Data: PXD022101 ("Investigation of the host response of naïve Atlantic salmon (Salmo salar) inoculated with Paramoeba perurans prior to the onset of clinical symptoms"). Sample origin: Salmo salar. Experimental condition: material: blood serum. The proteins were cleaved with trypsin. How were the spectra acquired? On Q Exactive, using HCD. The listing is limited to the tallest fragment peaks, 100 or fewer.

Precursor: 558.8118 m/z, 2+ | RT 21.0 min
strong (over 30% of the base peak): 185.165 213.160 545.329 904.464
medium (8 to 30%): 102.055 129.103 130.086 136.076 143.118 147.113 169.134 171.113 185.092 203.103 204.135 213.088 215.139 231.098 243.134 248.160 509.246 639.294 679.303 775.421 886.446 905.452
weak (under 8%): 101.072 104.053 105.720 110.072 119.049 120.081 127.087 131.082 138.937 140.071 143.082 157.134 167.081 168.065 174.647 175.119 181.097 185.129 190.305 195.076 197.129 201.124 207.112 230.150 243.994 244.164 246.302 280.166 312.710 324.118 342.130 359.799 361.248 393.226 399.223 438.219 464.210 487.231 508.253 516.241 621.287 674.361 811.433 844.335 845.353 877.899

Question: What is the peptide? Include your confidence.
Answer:
  VIETEPSLTK [confident, 99%]

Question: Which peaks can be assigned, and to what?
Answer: 185.17 -> a2; 545.33 -> y5; 904.46 -> y8; 213.16 -> b2; 129.10 -> y1-H2O; 215.14 -> LT internal; 775.42 -> y7; 147.11 -> y1; 203.10 -> ET-CO internal; 886.45 -> y8-H2O; 231.10 -> ET internal; 243.13 -> IE internal; 130.09 -> y1-NH3; 248.16 -> y2; 102.06 -> E immonium; 213.09 -> ET-H2O internal; 185.09 -> PS internal; 197.13 -> LT-H2O internal; 361.25 -> y3; 201.12 -> SL internal; 167.08 -> PS-H2O internal; 399.22 -> PSLT internal; 230.15 -> y2-H2O